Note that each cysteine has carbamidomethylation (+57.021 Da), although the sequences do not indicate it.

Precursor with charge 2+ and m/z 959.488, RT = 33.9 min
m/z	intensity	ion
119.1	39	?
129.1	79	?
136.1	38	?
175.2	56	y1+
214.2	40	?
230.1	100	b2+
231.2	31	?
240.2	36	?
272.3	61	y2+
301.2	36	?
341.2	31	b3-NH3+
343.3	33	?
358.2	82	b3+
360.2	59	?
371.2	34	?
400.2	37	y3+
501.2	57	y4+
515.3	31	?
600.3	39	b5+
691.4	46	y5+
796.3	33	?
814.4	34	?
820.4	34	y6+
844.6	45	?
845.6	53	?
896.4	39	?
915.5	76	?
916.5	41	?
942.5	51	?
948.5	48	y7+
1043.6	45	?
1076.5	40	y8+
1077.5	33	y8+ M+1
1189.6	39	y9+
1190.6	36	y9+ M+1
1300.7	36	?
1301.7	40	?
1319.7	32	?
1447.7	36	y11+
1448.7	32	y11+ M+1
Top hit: TQQIEELQKEW(kyn)TQPR
Estimated confidence: 0.90
Competing matches: none close
Modified residues: oxidation to kynurenine on W11
Molecular formula: C82H132N24O29
Explained intensity: 45%
Bonds covered: 13 of 14
Observed mass: 1916.961 Da
Order taken from the database: T1-Q2

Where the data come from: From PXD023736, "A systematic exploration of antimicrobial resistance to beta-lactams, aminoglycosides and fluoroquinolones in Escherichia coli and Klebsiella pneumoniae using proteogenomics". The biological material was derived from Escherichia coli. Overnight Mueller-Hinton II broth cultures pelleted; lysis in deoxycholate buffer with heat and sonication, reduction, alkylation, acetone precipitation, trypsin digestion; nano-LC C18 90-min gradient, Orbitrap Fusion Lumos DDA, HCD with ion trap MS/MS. Experimental condition: material: cell pellet; medium: Mueller-Hinton II broth; time: overnight culture. Digestion enzyme: trypsin. Note that the data were acquired on Orbitrap Fusion Lumos with HCD fragmentation. Fragment m/z values are accurate only to about 0.5.